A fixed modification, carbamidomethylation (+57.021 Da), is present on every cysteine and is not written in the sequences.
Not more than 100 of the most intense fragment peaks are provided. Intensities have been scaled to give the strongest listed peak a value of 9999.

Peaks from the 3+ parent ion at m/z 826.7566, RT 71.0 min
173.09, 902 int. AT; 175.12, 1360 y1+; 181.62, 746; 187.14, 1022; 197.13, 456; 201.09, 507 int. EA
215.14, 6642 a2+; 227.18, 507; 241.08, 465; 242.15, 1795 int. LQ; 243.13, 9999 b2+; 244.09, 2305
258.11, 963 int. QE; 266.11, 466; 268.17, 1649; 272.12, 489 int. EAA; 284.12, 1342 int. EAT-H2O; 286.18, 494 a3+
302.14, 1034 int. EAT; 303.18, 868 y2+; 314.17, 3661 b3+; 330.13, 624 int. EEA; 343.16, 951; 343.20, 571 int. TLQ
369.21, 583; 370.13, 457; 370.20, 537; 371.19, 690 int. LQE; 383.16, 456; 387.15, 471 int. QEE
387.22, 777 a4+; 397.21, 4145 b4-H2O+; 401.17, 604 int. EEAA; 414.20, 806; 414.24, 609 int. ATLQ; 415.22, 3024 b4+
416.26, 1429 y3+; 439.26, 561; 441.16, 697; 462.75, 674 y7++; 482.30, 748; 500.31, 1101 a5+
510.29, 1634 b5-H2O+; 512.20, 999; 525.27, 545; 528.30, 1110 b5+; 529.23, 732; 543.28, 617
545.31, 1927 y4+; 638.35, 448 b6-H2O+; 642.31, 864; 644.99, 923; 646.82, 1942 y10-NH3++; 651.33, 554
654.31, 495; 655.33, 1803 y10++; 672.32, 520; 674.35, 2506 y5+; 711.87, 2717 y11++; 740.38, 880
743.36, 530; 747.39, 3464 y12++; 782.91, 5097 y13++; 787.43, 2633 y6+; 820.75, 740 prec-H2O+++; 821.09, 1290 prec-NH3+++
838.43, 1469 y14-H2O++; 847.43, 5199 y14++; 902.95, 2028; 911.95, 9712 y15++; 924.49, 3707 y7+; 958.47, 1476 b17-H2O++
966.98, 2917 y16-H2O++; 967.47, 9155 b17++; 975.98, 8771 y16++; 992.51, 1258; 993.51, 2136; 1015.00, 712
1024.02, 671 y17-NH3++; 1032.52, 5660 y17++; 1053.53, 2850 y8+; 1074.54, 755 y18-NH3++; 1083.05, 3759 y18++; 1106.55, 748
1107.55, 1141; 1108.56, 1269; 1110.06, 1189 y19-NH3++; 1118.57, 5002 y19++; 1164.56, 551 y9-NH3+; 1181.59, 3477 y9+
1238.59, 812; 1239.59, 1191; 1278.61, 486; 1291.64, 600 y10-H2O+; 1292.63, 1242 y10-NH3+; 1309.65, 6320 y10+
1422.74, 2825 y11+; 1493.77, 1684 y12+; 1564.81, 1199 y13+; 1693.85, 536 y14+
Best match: LEATLQEEAAIQQEHLEELQR - confident, 99%
Chemical formula: C105H172N30O39
Cleavages seen: 19 of 20
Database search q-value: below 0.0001
Observed mass: 2477.248 Da
Order not fixed by the main ion series: L1-E2

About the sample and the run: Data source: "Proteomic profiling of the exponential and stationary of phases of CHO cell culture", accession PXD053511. Origin (species): Cricetulus griseus. The sample: strain: CHO-K1GS (non-antibody producing); material: cell pellet; medium: CD FortiCHO with 4 mM L-glutamine; treatment: cycloheximide before harvest; dose: 100 µg/ml for 5 min; time: 96 h (exponential phase). The protein sample was treated with trypsin for digestion. Instrument used: Orbitrap Eclipse. Fragmentation used: HCD.